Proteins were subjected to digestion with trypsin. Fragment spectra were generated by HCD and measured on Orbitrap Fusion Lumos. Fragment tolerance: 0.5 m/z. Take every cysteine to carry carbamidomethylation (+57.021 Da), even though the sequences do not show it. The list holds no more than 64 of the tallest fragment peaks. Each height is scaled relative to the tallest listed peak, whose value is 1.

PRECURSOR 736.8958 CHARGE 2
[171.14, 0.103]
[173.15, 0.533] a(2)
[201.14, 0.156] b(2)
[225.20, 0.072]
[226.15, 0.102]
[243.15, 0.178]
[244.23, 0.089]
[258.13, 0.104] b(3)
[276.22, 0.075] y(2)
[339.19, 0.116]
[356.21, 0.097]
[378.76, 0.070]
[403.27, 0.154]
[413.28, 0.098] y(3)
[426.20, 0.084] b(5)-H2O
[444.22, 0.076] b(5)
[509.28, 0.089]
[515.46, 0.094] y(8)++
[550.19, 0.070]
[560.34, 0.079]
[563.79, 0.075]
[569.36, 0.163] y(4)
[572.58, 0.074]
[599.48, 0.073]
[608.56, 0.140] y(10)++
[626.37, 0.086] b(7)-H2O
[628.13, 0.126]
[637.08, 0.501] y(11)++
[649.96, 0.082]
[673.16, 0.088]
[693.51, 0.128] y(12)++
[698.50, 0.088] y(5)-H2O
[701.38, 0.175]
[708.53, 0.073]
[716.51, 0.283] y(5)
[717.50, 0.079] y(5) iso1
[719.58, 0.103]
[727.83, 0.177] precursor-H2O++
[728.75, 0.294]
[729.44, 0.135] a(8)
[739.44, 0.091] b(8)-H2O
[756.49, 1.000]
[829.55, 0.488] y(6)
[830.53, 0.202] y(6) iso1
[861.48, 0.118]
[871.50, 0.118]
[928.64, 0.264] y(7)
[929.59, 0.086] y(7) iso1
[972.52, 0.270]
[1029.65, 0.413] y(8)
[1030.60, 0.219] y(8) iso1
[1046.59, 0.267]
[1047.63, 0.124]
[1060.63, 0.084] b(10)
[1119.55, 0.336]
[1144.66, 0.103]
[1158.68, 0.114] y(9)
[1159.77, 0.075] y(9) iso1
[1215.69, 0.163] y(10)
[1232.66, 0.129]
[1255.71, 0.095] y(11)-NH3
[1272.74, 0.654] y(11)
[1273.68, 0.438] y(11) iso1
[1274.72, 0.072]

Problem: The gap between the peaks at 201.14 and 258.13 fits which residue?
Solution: The spacing comes out at 56.99. That corresponds to glycine (G), residue mass 57.02.

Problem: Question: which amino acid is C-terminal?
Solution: Residue: lysine (K).

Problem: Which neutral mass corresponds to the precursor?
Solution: By the relation M = (m/z − 1.00728) × 2, M is 1471.777 Da.

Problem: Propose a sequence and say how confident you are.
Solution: SLGGETVLFRHEK [99%]

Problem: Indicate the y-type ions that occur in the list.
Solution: y2, y3, y4, y5, y6, y7, y8, y9, y10, y11 and y12.